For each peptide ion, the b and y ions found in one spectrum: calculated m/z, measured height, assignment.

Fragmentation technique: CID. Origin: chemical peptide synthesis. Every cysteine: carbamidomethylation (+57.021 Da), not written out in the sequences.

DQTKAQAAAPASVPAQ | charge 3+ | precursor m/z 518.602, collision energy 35
147.076 (18) "y1";
218.114 (8) "y2";
244.093 (509) "b2";
272.640 (1) "b5++";
315.166 (387) "y3";
345.140 (3) "b3";
372.188 (20) "b7++";
407.706 (68) "b8++";
414.235 (30) "y4";
443.225 (288) "b9++";
473.235 (24) "b4";
501.267 (191) "y5";
527.270 (37) "b11++";
544.273 (8) "b5";
570.786 (64) "b12++";
572.304 (23) "y6";
605.333 (17) "y13++";
620.320 (274) "b13++";
655.857 (999) "y14++";
668.846 (160) "b14++";
669.357 (376) "y7";
672.331 (7) "b6";
704.365 (848) "b15++";
719.886 (22) "y15++";
740.394 (22) "y8";
743.368 (13) "b7";
811.431 (2) "y9";
814.405 (31) "b8";
882.468 (1) "y10";
885.442 (155) "b9";
982.495 (14) "b10";
1010.527 (7) "y11";
1053.532 (6) "b11";
1081.564 (2) "y12";
1140.564 (1) "b12";
1239.633 (3) "b13"

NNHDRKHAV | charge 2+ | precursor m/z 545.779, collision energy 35
189.123 (41) "y2";
229.093 (450) "b2";
241.093 (52) "b4++";
319.144 (41) "b5++";
326.182 (282) "y3";
363.206 (12) "y6++";
366.152 (88) "b3";
383.191 (313) "b6++";
431.736 (283) "y7++";
451.721 (480) "b7++";
454.277 (47) "y4";
481.179 (220) "b4";
487.239 (999) "b8++";
488.757 (344) "y8++";
610.378 (132) "y5";
637.280 (39) "b5";
725.405 (22) "y6";
765.375 (268) "b6";
862.464 (49) "y7";
902.434 (37) "b7";
973.471 (43) "b8"

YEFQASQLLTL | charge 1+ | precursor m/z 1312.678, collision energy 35
440.182 (23) "b3";
568.240 (19) "b4";
587.376 (49) "y5";
639.277 (35) "b5";
674.408 (66) "y6";
726.309 (30) "b6";
745.445 (36) "y7";
854.368 (119) "b7";
873.504 (30) "y8";
967.452 (606) "b8";
1020.572 (31) "y9";
1080.536 (999) "b9";
1181.584 (831) "b10"

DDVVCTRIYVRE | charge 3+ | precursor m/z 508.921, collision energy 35
148.060 (12) "y1";
202.119 (3) "y3++";
231.061 (204) "b2";
304.162 (18) "y2";
330.130 (352) "b3";
340.192 (31) "y5++";
403.230 (64) "y3";
418.243 (39) "y6++";
423.692 (197) "b7++";
429.198 (147) "b4";
468.767 (121) "y7++";
480.234 (227) "b8++";
548.782 (805) "y8++";
561.766 (37) "b9++";
566.293 (302) "y4";
589.229 (51) "b5";
611.300 (15) "b10++";
647.850 (999) "y10++";
679.377 (154) "y5";
689.351 (35) "b11++";
690.276 (19) "b6";
705.364 (21) "y11++";
835.478 (1) "y6";
846.377 (63) "b7";
936.526 (1) "y7";
959.461 (12) "b8"

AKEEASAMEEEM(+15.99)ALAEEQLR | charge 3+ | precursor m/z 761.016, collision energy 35
265.134 (1) "b5++";
273.156 (11) "y4++";
288.203 (42) "y2";
308.650 (4) "b6++";
329.182 (15) "b3";
337.677 (3) "y5++";
344.169 (6) "b7++";
373.196 (8) "y6++";
409.689 (4) "b8++";
416.262 (139) "y3";
429.738 (27) "y7++";
458.225 (69) "b4";
465.256 (9) "y8++";
474.211 (19) "b9++";
529.262 (78) "b5";
538.732 (44) "b10++";
538.774 (44) "y9++";
545.304 (333) "y4";
603.253 (60) "b11++";
603.295 (60) "y10++";
616.294 (83) "b6";
667.816 (94) "y11++";
674.347 (579) "y5";
676.771 (125) "b12++";
687.331 (95) "b7";
712.289 (182) "b13++";
732.338 (131) "y12++";
745.384 (999) "y6";
768.831 (40) "b14++";
797.858 (51) "y13++";
804.350 (143) "b15++";
818.371 (96) "b8";
833.377 (59) "y14++";
858.468 (325) "y7";
868.871 (225) "b16++";
876.893 (62) "y15++";
912.411 (59) "y16++";
929.505 (196) "y8";
933.393 (109) "b17++";
947.414 (102) "b9";
976.932 (42) "y17++";
997.422 (133) "b18++";
1041.454 (32) "y18++";
1053.964 (139) "b19++";
1076.456 (119) "b10";
1076.541 (119) "y9";
1105.501 (6) "y19++";
1205.499 (54) "b11";
1205.583 (54) "y10";
1334.626 (6) "y11";
1352.534 (19) "b12";
1423.572 (24) "b13";
1463.668 (1) "y12";
1536.656 (12) "b14";
1607.693 (8) "b15";
1736.735 (2) "b16"

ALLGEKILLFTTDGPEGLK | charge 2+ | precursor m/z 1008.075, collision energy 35
298.213 (9) "b3";
317.218 (57) "y3";
355.234 (21) "b4";
446.261 (16) "y4";
459.232 (2) "y9++";
476.315 (2) "b9++";
484.277 (90) "b5";
532.767 (2) "y10++";
543.314 (57) "y5";
589.309 (6) "y11++";
600.335 (927) "y6";
600.374 (927) "b11++";
612.372 (144) "b6";
702.393 (2) "y13++";
708.411 (64) "b13++";
715.362 (137) "y7";
725.456 (482) "b7";
766.440 (113) "y14++";
785.448 (10) "b15++";
816.410 (233) "y8";
830.961 (21) "y15++";
838.540 (387) "b8";
859.472 (111) "y16++";
878.480 (18) "b17++";
916.014 (140) "y17++";
917.457 (608) "y9";
935.022 (37) "b18++";
951.624 (547) "b9";
972.556 (45) "y18++";
1064.526 (999) "y10";
1098.692 (361) "b10";
1177.610 (764) "y11";
1199.740 (121) "b11";
1290.694 (942) "y12";
1300.787 (62) "b12";
1403.778 (498) "y13";
1415.814 (511) "b13";
1472.836 (45) "b14";
1531.873 (109) "y14";
1569.889 (7) "b15";
1660.916 (28) "y15";
1698.931 (64) "b16";
1717.937 (37) "y16";
1755.953 (15) "b17";
1831.021 (6) "y17";
1869.037 (23) "b18"

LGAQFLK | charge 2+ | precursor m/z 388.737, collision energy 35
147.113 (102) "y1";
171.113 (219) "b2";
242.150 (119) "b3";
260.197 (74) "y2";
268.166 (1) "y4++";
303.684 (54) "y5++";
332.195 (16) "y6++";
370.208 (104) "b4";
407.265 (116) "y3";
517.277 (70) "b5";
535.324 (140) "y4";
606.361 (613) "y5";
630.361 (102) "b6";
663.382 (999) "y6"

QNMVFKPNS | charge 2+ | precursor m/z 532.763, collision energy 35
220.093 (11) "y2";
223.124 (8) "y4++";
243.109 (99) "b2";
317.146 (196) "y3";
346.192 (47) "y6++";
374.149 (122) "b3";
411.713 (51) "y7++";
423.221 (29) "b7++";
445.241 (737) "y4";
468.734 (35) "y8++";
473.218 (168) "b4";
480.242 (93) "b8++";
592.309 (999) "y5";
620.286 (62) "b5";
691.377 (323) "y6";
748.381 (59) "b6";
822.418 (225) "y7";
845.434 (5) "b7";
936.461 (6) "y8";
959.477 (3) "b8"